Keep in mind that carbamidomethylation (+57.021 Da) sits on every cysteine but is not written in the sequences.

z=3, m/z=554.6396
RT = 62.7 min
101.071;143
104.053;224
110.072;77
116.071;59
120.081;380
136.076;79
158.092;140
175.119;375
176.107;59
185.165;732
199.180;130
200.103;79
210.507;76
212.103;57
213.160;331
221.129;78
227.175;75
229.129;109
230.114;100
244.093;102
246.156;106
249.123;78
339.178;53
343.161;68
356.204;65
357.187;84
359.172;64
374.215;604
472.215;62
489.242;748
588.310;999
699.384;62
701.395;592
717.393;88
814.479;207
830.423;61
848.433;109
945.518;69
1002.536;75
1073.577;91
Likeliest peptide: VLFTQAGMLLVDQAR
Estimated probability: 0.99
Mods: none; Elemental formula: C74H124N20O21S; Monoisotopic mass: 1660.8971 Da; Error: -0.1 ppm; Explained intensity: 94%; Cleavages seen: 11 of 14; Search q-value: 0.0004; Protein match: Hydrogen peroxide-inducible genes activator (oxyR, P0ACQ6); Neutral mass: 1660.897 Da
Fragment annotation: 588.310 [y5]; 489.242 [y4]; 185.165 [a2]; 374.215 [y3]; 701.395 [y6]; 120.081 [immonium F]; 175.119 [y1]; 213.160 [b2]; 104.053 [immonium M]; 814.479 [y7]; 101.071 [immonium Q]; 158.092 [y1-NH3]; 199.180 [internal LL-CO]; 229.129 [y2-NH3]; 848.433 [b8]; 246.156 [y2]; 244.093 [internal DQ]; 230.114 [internal TQ]; 1073.577 [y10]; 717.393 [b7]; 357.187 [y3-NH3]; 200.103 [internal QA]; 221.129 [internal FT-CO]; 249.123 [internal FT]; 227.175 [internal LL]; 1002.536 [y9]; 945.518 [y8]; 343.161 [internal VDQ]; 356.204 [y3-H2O]; 699.384 [b7-H2O]; 472.215 [y4-NH3]; 830.423 [b8-H2O]; 212.103 [internal TQ-H2O]

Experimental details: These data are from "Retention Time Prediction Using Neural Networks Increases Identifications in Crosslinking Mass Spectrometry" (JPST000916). Sample organism: Escherichia coli. Protein digestion was performed with trypsin. The instrument was Q Exactive.